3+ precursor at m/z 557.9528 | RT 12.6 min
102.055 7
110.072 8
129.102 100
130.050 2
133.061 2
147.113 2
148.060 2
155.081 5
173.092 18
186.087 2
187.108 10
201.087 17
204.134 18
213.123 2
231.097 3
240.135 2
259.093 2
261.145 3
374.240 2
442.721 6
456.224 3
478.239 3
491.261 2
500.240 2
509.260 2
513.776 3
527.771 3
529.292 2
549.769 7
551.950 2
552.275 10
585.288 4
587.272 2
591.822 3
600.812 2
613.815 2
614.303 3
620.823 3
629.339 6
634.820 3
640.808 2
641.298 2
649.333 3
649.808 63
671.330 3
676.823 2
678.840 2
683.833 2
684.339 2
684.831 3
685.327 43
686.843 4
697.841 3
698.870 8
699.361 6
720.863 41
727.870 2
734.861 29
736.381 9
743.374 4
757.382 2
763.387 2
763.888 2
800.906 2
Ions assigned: 102.06 (immonium E) | 173.09 (a2) | 187.11 (y2-NH3) | 201.09 (b2) | 204.13 (y2) | 374.24 (y4) | 491.26 (y14^3+) | 529.29 (y10^2+) | 551.95 (p-H2O^3+) | 552.28 (p-NH3^3+) | 620.82 (y12-NH3^2+) | 629.34 (y12^2+) | 640.81 (b12-H2O^2+) | 641.30 (b12-NH3^2+) | 649.81 (b12^2+) | 685.33 (b13^2+) | 686.84 (y13^2+) | 727.87 (y14-NH3^2+) | 734.86 (b14^2+) | 736.38 (y14^2+) | 800.91 (y15^2+)
Proposed peptides:
* AEVDAEQRRGADAVKG | near certain
Modifications: none; Mass error: +1.8 ppm; Measured neutral mass: 1670.837 Da; Residues whose order the peaks leave open: A5-E6, Q7-D12, K15-G16

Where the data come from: Species of origin: Siniperca chuatsi. Was there a digestion step? No, the peptides were measured without protease treatment. Recorded with HCD fragmentation (instrument: Q Exactive HF).